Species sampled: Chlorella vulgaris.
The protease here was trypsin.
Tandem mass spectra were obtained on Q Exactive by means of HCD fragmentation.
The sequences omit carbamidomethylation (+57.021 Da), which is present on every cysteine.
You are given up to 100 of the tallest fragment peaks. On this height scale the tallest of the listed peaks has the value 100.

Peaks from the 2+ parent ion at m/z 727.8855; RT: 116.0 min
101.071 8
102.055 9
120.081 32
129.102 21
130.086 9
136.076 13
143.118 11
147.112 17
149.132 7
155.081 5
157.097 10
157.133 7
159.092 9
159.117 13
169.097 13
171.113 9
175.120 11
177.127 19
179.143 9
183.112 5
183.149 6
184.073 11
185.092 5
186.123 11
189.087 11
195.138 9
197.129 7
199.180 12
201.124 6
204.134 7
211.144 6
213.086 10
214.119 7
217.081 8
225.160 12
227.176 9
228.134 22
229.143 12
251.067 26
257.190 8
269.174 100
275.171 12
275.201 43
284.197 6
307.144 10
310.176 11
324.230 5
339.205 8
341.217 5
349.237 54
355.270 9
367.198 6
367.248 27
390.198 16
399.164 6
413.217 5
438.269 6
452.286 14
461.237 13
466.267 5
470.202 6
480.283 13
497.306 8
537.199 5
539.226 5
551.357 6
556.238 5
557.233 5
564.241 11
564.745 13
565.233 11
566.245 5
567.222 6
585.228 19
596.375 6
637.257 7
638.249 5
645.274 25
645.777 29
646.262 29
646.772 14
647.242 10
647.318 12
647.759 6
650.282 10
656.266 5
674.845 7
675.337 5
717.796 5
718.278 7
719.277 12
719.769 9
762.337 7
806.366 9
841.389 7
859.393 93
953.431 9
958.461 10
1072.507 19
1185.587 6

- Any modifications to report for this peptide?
  No, none.

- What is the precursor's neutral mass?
  The expression (m/z − 1.00728) × 2 evaluates to 1453.756 Da.

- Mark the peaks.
  y1 +K 147.112 | y2 +G 204.134 | y3 +A 275.171 | y4 +D 390.198 | y5 +A 461.237 | y6 +W 647.318 | y7 +D 762.337 | y8 +P 859.393 | y9 +V 958.461 | y10 +N 1072.507 | y11 +L 1185.587 | b2 +VG 157.097 | b5 +LLN 497.306 | b6 +V 596.375 | y1-NH3 130.086 | y2-H2O 186.123 | y8-H2O 841.389 | b5-NH3 480.283 | a2 129.102 | int(GLL) 284.197 | int(LLN) 341.217 | int(PDW) 399.164 | int(PDWA) 470.202 | int(PDWAD) 585.228 | int(PDWADA) 656.266 | W immonium 159.092

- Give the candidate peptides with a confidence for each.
  VGLLNVPDWADAGK
Assignment confidence: 0.99
Alternatives: none found

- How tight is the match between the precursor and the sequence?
  Compared with the calculated m/z (727.8855), the error amounts to -0.1 ppm.

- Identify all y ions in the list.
  y1, y2, y3, y4, y5, y6, y7, y8, y9, y10 and y11.